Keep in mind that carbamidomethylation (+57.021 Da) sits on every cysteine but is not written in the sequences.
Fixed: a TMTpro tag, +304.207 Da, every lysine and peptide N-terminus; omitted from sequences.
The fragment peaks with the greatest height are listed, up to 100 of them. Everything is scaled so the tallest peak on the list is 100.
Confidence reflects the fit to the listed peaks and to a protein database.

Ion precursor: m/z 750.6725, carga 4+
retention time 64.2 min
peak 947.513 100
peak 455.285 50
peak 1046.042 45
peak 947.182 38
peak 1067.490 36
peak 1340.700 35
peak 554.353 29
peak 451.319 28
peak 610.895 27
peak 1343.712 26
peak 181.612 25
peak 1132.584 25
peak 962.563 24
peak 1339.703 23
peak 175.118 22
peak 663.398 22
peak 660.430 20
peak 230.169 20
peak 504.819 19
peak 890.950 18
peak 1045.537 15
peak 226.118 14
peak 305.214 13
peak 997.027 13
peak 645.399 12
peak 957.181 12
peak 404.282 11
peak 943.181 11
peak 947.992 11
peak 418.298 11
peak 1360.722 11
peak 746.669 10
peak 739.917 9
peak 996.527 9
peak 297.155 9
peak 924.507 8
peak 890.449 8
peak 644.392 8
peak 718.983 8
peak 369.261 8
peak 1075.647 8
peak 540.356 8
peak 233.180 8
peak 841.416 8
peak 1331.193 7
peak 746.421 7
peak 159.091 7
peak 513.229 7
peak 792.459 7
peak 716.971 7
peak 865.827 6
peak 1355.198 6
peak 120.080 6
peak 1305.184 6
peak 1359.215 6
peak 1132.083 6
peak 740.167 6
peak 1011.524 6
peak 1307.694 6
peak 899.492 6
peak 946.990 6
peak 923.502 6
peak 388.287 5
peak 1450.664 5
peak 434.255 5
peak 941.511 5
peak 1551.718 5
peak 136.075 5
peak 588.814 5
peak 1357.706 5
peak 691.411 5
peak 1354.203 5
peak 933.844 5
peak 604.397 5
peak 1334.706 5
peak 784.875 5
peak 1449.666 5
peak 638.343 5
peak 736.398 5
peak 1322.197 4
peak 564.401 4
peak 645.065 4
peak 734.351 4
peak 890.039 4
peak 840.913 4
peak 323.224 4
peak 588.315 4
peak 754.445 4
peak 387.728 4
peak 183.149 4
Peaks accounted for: 175.12 = y1, 1067.49 = y10, 840.91 = y15++, 890.45 = y16++, 946.99 = y17++, 996.53 = y18++, 1132.08 = y21++, 369.26 = b1++, 455.29 = b3++, 504.82 = b4++, 554.35 = b5++, 610.90 = b6++, 660.43 = b7++, 716.97 = b8++, 645.07 = b12+++, 1449.67 = y13-NH3, 746.42 = parent-NH3++++, 120.08 = imm F, 159.09 = imm W, 305.21 = intact tag, 746.67 = parent-NH3++++ iso1, 841.42 = y15++ iso1, 997.03 = y18++ iso1, 1450.66 = y13-NH3 iso1
Putative peptide: KGDVVIVLTGWRPGSGFTNTMR
Est. probability: 90%
Elemental formula: C122[13C]14H221N33[15N]4O36S
Calculated mass: 2998.6672 Da
Mass error: -2.1 ppm
Matched intensity: 30%
Measured neutral mass: 2998.661 Da
Stretches of unproven order: G2-D3, T9-R12, P13-M21

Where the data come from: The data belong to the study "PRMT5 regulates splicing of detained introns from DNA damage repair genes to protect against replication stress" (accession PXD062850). Sample organism: Homo sapiens. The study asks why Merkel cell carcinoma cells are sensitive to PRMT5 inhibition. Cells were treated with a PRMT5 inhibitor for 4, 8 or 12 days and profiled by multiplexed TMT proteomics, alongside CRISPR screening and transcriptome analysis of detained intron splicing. Recorded for this sample: material: Merkel cell carcinoma cells. The sample was digested using trypsin. Measured on Orbitrap Eclipse (HCD).